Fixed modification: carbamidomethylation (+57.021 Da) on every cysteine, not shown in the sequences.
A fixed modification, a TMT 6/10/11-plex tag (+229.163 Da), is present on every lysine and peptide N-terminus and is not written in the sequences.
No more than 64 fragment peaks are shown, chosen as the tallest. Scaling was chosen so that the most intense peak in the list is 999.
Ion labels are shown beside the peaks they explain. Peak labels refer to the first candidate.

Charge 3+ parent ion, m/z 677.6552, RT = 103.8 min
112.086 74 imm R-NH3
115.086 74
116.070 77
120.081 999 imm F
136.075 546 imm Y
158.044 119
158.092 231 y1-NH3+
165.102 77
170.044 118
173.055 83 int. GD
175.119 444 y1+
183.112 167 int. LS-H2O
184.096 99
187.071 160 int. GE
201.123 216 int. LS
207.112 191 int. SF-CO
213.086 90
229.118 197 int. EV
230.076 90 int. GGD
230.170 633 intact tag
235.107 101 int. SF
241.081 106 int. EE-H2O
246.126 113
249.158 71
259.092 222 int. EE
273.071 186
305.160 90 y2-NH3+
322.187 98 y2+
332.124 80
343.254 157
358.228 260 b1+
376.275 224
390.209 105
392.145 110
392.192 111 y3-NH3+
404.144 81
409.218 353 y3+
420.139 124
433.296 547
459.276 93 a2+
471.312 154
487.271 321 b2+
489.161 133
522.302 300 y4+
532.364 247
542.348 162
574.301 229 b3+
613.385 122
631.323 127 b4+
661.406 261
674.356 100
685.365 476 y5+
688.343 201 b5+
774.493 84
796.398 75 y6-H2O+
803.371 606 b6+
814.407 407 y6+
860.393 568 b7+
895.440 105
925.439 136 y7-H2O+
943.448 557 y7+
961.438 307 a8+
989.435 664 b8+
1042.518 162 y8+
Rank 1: QESGGDGEVEEYLSFR
Confidence: near certain, 99%
Alternative assignments: nothing close
Modified residues: only the fixed ones
Monoisotopic mass: 2029.9432 Da
Error: +0.3 ppm
Explained intensity: 74%
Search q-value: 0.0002
Species: Homo sapiens
Observed mass: 2029.944 Da

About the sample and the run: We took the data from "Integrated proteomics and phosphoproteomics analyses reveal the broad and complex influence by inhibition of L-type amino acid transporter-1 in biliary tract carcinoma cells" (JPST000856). The sample originates from Homo sapiens. Conditions of this sample: strain: KKU-100; material: biliary tract cancer cells; extract: whole proteome. Protein digestion was performed with trypsin. The data come from Q Exactive.